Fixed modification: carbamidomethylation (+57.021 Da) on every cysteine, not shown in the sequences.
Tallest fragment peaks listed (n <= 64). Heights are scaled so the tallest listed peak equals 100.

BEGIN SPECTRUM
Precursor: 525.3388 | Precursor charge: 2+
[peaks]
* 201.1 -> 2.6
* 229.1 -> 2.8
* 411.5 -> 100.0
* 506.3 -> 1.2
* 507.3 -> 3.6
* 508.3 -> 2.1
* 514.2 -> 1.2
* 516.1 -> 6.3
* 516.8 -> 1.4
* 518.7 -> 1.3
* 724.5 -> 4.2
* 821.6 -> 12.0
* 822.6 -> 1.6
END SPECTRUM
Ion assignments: y6 at 724.5; y7 at 821.6; y7++ at 411.5; b2 at 229.1; a2 at 201.1; y7 13C at 822.6
Candidates, best first:
1. DLPPILLLR, 0.90
Modifications: none; Calculated mass: 1048.6645 Da; Precursor error: -1.4 ppm; Intensity explained: 88%; Backbone bonds with an ion: 2 of 8; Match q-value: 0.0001; Measured neutral mass: 1048.663 Da; Stretches of unproven order: D1-L2, P4-R9

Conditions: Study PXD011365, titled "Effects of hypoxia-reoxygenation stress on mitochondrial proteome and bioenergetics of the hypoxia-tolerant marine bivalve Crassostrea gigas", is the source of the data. Sample origin: Magallana gigas. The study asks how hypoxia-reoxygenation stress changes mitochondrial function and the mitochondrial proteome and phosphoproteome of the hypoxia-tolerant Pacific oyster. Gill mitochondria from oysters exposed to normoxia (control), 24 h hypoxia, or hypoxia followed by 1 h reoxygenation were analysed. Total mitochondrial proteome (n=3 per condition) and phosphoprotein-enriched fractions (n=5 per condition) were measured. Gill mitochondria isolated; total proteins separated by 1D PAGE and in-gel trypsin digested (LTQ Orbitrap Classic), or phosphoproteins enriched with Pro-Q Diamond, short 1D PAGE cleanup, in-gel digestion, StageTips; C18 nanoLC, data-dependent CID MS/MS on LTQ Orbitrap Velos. Experimental condition: material: gill mitochondria; extract: phosphoprotein-enriched mitochondrial proteins. Digestion enzyme: trypsin. Fragment masses are of low resolution, good to about 0.5 m/z.